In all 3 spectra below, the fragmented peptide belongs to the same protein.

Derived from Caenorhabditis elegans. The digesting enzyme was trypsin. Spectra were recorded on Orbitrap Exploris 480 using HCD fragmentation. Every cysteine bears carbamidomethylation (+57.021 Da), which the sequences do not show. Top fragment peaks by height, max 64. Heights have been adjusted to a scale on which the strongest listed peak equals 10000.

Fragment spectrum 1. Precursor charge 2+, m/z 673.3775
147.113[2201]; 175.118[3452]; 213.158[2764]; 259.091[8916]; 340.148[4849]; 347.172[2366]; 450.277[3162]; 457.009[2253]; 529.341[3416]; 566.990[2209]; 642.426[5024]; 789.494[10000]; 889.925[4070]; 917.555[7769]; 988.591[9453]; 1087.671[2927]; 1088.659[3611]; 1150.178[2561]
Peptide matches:
- EEVAQFLQLIR (prob. 99%)
Peak identities:
147.113[2201] = unassigned; 175.118[3452] = y1; 213.158[2764] = unassigned; 259.091[8916] = b2; 340.148[4849] = b3-H2O; 347.172[2366] = AQF internal; 450.277[3162] = unassigned; 457.009[2253] = unassigned; 529.341[3416] = y4; 566.990[2209] = unassigned; 642.426[5024] = y5; 789.494[10000] = y6; 889.925[4070] = unassigned; 917.555[7769] = y7; 988.591[9453] = y8; 1087.671[2927] = y9; 1088.659[3611] = unassigned; 1150.178[2561] = unassigned

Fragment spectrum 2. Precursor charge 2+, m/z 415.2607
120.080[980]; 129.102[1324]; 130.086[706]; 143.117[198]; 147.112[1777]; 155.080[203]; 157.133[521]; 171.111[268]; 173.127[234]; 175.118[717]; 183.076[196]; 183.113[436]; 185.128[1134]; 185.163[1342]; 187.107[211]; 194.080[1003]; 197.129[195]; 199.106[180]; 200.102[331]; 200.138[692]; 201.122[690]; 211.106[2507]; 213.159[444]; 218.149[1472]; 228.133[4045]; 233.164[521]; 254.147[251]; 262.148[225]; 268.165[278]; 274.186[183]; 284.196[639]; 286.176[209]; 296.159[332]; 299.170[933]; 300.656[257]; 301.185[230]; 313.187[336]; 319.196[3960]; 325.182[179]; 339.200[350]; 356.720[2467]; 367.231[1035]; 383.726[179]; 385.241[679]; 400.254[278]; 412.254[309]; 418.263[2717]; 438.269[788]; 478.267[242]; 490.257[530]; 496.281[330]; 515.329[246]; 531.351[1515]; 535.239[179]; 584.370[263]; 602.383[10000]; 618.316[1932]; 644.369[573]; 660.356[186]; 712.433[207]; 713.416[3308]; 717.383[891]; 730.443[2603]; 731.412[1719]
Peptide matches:
- VQAIVTAK (prob. 99%)
Peak identities:
120.080[980] = unassigned; 129.102[1324] = y1-H2O; 130.086[706] = y1-NH3; 143.117[198] = unassigned; 147.112[1777] = y1; 155.080[203] = unassigned; 157.133[521] = AI-CO internal; 171.111[268] = unassigned; 173.127[234] = unassigned; 175.118[717] = unassigned; 183.076[196] = unassigned; 183.113[436] = unassigned; 185.128[1134] = AI internal; 185.163[1342] = IV-CO internal; 187.107[211] = unassigned; 194.080[1003] = unassigned; 197.129[195] = unassigned; 199.106[180] = unassigned; 200.102[331] = QA internal; 200.138[692] = a2; 201.122[690] = y2-NH3; 211.106[2507] = b2-NH3; 213.159[444] = IV internal; 218.149[1472] = y2; 228.133[4045] = b2; 233.164[521] = unassigned; 254.147[251] = unassigned; 262.148[225] = unassigned; 268.165[278] = unassigned; 274.186[183] = unassigned; 284.196[639] = AIV internal; 286.176[209] = unassigned; 296.159[332] = unassigned; 299.170[933] = b3; 300.656[257] = unassigned; 301.185[230] = y3-H2O; 313.187[336] = QAI internal; 319.196[3960] = y3; 325.182[179] = unassigned; 339.200[350] = unassigned; 356.720[2467] = y7-H2O²⁺; 367.231[1035] = unassigned; 383.726[179] = unassigned; 385.241[679] = AIVT internal; 400.254[278] = y4-H2O; 412.254[309] = b4; 418.263[2717] = y4; 438.269[788] = unassigned; 478.267[242] = unassigned; 490.257[530] = unassigned; 496.281[330] = unassigned; 515.329[246] = unassigned; 531.351[1515] = y5; 535.239[179] = unassigned; 584.370[263] = y6-H2O; 602.383[10000] = y6; 618.316[1932] = unassigned; 644.369[573] = unassigned; 660.356[186] = unassigned; 712.433[207] = y7-H2O; 713.416[3308] = y7-NH3; 717.383[891] = unassigned; 730.443[2603] = y7; 731.412[1719] = unassigned

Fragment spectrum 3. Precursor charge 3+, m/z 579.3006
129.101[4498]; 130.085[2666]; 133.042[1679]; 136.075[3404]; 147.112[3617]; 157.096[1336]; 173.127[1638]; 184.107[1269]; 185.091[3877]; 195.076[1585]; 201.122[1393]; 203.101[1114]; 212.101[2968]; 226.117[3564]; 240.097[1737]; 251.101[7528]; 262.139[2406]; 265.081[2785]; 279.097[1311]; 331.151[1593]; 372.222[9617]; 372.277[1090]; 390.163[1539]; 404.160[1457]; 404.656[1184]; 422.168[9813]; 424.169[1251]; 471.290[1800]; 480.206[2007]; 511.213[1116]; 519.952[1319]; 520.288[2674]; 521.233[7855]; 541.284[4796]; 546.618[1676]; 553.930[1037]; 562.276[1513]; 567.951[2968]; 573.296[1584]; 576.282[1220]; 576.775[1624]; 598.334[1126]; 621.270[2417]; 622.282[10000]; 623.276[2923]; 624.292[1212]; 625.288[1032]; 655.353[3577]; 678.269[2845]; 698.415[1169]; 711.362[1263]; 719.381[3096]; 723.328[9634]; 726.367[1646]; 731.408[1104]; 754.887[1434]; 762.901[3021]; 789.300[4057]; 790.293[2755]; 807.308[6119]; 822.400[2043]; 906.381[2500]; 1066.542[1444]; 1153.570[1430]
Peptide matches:
- NPSQNRPPM(ox)NIVPQK (prob. 99%)
Peak identities:
129.101[4498] = y1-H2O; 130.085[2666] = y1-NH3; 133.042[1679] = unassigned; 136.075[3404] = unassigned; 147.112[3617] = y1; 157.096[1336] = unassigned; 173.127[1638] = unassigned; 184.107[1269] = a2; 185.091[3877] = unassigned; 195.076[1585] = b2-NH3; 201.122[1393] = unassigned; 203.101[1114] = unassigned; 212.101[2968] = b2; 226.117[3564] = unassigned; 240.097[1737] = unassigned; 251.101[7528] = unassigned; 262.139[2406] = unassigned; 265.081[2785] = unassigned; 279.097[1311] = unassigned; 331.151[1593] = unassigned; 372.222[9617] = y3; 372.277[1090] = unassigned; 390.163[1539] = unassigned; 404.160[1457] = unassigned; 404.656[1184] = unassigned; 422.168[9813] = unassigned; 424.169[1251] = unassigned; 471.290[1800] = y4; 480.206[2007] = unassigned; 511.213[1116] = unassigned; 519.952[1319] = unassigned; 520.288[2674] = unassigned; 521.233[7855] = unassigned; 541.284[4796] = y14³⁺; 546.618[1676] = unassigned; 553.930[1037] = unassigned; 562.276[1513] = unassigned; 567.951[2968] = unassigned; 573.296[1584] = prec-H2O³⁺; 576.282[1220] = unassigned; 576.775[1624] = unassigned; 598.334[1126] = y10²⁺; 621.270[2417] = unassigned; 622.282[10000] = unassigned; 623.276[2923] = unassigned; 624.292[1212] = b11-H2O²⁺; 625.288[1032] = unassigned; 655.353[3577] = y11²⁺; 678.269[2845] = unassigned; 698.415[1169] = y6; 711.362[1263] = unassigned; 719.381[3096] = y12²⁺; 723.328[9634] = unassigned; 726.367[1646] = unassigned; 731.408[1104] = unassigned; 754.887[1434] = unassigned; 762.901[3021] = y13²⁺; 789.300[4057] = unassigned; 790.293[2755] = unassigned; 807.308[6119] = unassigned; 822.400[2043] = unassigned; 906.381[2500] = unassigned; 1066.542[1444] = unassigned; 1153.570[1430] = unassigned

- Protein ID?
  4Fe-4S ferredoxin-type domain-containing protein (cid-1, Q09409).

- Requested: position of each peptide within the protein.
  NPSQNRPPMNIVPQK (49-63), EEVAQFLQLIR (466-476), VQAIVTAK (1106-1113).

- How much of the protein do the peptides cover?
  covered=34; length=1425 residues; coverage=2%